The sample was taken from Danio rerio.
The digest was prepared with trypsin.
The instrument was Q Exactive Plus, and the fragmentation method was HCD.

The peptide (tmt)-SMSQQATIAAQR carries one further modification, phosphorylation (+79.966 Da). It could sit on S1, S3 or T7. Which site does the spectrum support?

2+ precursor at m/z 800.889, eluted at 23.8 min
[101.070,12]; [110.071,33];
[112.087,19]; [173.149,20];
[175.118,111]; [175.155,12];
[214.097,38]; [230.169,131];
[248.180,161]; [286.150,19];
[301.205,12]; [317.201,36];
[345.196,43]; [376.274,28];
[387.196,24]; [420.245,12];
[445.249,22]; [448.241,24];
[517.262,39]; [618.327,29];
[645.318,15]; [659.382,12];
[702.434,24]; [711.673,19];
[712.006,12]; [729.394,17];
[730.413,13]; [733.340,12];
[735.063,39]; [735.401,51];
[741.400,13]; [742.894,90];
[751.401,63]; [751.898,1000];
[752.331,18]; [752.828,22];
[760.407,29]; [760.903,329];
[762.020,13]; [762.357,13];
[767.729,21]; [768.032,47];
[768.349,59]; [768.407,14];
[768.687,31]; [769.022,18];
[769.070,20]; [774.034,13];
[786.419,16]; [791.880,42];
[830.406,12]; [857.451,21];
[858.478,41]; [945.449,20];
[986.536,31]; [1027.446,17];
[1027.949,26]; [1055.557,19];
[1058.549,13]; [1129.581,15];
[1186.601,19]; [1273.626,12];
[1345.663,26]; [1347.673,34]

The fragment evidence, b1 at 317.201 and b2 at 448.241, agrees with S3 but not with S1. S3, not T7, is consistent with y7 at 730.413, y8 at 858.478 and y9 at 986.536. The position is S3, as in (tmt)-SMS(ph)QQATIAAQR.

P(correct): 99%
Fragment matches:
y1 175.118
y4 445.249
y6 659.382
y7 730.413
y8 858.478
y9 986.536
b1 317.201
b2 448.241
y2-NH3 286.150
y10-H3PO4 1055.557
y11-H3PO4 1186.601
b3-H3PO4 517.262
b4-H3PO4 645.318
b8-H3PO4 1058.549
b9-H3PO4 1129.581
a2 420.245
p-H3PO4²⁺ 751.898
p-H2O²⁺ 791.880
imm Q 101.070
imm R-NH3 112.087
intact tag 230.169